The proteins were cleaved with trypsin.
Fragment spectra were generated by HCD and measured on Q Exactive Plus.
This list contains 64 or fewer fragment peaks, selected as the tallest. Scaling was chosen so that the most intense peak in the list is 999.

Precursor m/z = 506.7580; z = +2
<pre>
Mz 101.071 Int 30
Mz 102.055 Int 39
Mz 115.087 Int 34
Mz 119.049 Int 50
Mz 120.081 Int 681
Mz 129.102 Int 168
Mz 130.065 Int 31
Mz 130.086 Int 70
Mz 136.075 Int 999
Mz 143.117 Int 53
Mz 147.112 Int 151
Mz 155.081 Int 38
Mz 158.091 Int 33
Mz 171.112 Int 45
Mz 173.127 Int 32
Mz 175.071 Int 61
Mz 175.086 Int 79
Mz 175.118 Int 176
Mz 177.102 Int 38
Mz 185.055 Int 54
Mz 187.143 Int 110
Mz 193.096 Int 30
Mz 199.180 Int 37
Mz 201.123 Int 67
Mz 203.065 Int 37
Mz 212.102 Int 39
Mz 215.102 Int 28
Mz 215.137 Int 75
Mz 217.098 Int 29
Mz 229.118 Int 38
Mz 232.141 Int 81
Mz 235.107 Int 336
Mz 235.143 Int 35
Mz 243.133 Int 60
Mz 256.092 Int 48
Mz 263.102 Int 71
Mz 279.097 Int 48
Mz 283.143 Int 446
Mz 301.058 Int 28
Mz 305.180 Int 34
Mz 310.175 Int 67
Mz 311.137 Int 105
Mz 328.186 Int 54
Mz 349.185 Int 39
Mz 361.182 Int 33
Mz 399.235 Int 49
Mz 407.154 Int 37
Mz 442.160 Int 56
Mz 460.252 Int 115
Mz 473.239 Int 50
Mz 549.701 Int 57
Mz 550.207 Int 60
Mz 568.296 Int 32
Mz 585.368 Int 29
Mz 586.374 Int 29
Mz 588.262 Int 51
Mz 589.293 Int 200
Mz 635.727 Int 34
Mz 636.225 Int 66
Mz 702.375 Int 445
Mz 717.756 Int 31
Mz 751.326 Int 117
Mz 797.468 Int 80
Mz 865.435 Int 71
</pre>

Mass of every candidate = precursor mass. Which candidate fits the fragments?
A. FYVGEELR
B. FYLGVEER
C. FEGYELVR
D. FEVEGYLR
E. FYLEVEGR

Option E. Tally of matched b and y ions: 4 for A, 5 for B, 2 for C, 2 for D and 8 for E.

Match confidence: 99%
Peaks accounted for:
  175.118 y1
  232.141 y2
  361.182 y3
  460.252 y4
  589.293 y5
  702.375 y6
  865.435 y7
  311.137 b2
  158.091 y1-NH3
  283.143 a2
  201.123 int EV-CO
  215.137 int LE-CO
  229.118 int EV
  243.133 int LE
  102.055 immonium E
  120.081 immonium F
  136.075 immonium Y